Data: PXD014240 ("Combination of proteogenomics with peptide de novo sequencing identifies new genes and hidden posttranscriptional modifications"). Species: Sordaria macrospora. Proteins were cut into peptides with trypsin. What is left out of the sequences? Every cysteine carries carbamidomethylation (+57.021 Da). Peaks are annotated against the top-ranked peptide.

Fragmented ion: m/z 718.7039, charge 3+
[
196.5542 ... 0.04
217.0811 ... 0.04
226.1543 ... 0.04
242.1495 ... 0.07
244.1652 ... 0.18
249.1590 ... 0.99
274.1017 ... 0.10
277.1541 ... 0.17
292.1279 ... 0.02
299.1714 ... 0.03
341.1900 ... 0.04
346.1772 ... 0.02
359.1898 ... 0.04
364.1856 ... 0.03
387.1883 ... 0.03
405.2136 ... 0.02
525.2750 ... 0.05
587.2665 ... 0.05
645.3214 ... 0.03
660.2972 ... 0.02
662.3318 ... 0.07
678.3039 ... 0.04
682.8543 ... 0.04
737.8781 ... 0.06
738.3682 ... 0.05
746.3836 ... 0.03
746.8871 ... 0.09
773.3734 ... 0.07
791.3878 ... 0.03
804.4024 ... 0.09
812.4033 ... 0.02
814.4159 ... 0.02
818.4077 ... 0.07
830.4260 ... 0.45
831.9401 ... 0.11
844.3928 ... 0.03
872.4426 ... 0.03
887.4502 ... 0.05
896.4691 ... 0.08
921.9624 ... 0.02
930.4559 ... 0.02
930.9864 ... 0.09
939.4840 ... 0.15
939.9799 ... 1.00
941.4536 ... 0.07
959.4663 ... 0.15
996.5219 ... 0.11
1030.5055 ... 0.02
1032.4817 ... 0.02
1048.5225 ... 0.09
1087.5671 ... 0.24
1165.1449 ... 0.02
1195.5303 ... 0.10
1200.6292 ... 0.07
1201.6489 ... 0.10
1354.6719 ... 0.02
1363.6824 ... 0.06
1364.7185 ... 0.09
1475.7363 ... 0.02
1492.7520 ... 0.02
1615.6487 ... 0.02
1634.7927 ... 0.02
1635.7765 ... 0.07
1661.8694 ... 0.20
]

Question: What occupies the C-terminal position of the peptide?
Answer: Lysine (K)

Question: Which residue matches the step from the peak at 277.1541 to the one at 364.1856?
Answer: With a residue mass of 87.0320, serine (S) matches the gap of 87.0315.

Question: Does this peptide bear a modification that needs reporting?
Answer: No, none.

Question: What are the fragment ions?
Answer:
| m/z | ion |
|---|---|
| 244.17 | y_2 |
| 525.28 | y_5 |
| 662.33 | y_6 |
| 830.43 | y_8 |
| 959.47 | y_9 |
| 1087.57 | y_10 |
| 1200.63 | y_11 |
| 746.38 | y_13^2 |
| 1661.87 | y_15 |
| 939.48 | y_17^2 |
| 277.15 | b_2 |
| 364.19 | b_3 |
| 791.39 | b_7 |
| 1492.75 | b_13 |
| 746.89 | b_13^2 |
| 887.45 | b_16^2 |
| 226.15 | y_2-18 |
| 812.40 | y_8-18 |
| 941.45 | y_9-18 |
| 930.46 | y_17-18^2 |
| 346.18 | b_3-18 |
| 645.32 | b_6-18 |
| 773.37 | b_7-18 |
| 1475.74 | b_13-17 |
| 737.88 | b_13-18^2 |
| 738.37 | b_13-17^2 |
| 249.16 | a_2 |
| 217.08 | internal SE |
| 242.15 | internal IQ |
| 274.10 | internal SEG |
| 292.13 | internal QY |
| 299.17 | internal GIQ |
| 387.19 | internal ISEG |
| 405.21 | internal IQY |
| 587.27 | internal PAHSGH |

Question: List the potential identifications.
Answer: YISEGIQYLKEPAHSGHPK (prob. 99%)